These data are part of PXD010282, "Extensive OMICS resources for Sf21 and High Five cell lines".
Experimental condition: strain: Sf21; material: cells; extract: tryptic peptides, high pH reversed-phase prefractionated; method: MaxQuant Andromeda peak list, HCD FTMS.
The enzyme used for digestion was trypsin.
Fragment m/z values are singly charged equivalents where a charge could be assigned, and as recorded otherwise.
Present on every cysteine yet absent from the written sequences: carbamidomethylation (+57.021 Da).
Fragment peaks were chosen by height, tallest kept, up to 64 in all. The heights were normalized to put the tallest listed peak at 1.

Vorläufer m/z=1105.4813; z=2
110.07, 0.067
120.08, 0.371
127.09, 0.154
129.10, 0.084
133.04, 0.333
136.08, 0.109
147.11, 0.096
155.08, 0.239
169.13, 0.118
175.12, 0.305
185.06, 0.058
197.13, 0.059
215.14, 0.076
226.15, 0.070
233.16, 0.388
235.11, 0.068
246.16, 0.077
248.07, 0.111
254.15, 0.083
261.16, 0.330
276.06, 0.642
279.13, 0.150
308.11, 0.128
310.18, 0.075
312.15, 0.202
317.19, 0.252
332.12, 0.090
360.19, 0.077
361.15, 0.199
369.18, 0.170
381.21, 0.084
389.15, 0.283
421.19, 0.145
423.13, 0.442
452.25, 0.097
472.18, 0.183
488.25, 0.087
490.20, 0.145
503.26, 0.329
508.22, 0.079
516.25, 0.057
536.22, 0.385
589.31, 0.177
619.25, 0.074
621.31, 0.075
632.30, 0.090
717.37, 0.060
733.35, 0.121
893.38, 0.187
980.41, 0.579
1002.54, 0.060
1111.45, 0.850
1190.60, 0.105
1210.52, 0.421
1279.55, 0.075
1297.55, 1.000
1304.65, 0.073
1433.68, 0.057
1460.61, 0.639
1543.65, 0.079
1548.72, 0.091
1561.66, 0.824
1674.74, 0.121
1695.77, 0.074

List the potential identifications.
LFCDITYSVMSCTEGEAAR
Probability: 0.99

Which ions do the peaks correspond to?
  120.08 imm F
  133.04 imm C(cam)
  136.08 imm Y
  175.12 y1
  197.13 internal IT-H2O
  215.14 internal IT
  233.16 a2
  246.16 y2
  248.07 internal SC
  261.16 b2
  276.06 internal CD
  308.11 internal FC
  317.19 y3
  389.15 internal CDI
  421.19 b3
  423.13 internal FCD
  490.20 internal CDIT
  503.26 y5
  508.22 a4
  536.22 b4
  632.30 y6
  733.35 y7
  893.38 y8
  980.41 y9
  1111.45 y10
  1210.52 y11
  1279.55 y12-H2O
  1297.55 y12
  1460.61 y13
  1543.65 y14-H2O
  1561.66 y14
  1674.74 y15

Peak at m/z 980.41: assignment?
The ion at m/z 980.41 is y9, corresponding to the last 9 residues (SCTEGEAAR), charge 1+.

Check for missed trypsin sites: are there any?
No site was missed.

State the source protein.
THO complex subunit 2 (LOC118263305, A0A9R0CW04, Spodoptera frugiperda), residues 1018 to 1036; number of other genes with the same peptide: 1.

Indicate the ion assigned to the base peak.
Peak m/z 1297.55 -> y12: the last 12 residues (SVMSCTEGEAAR), charge 1+.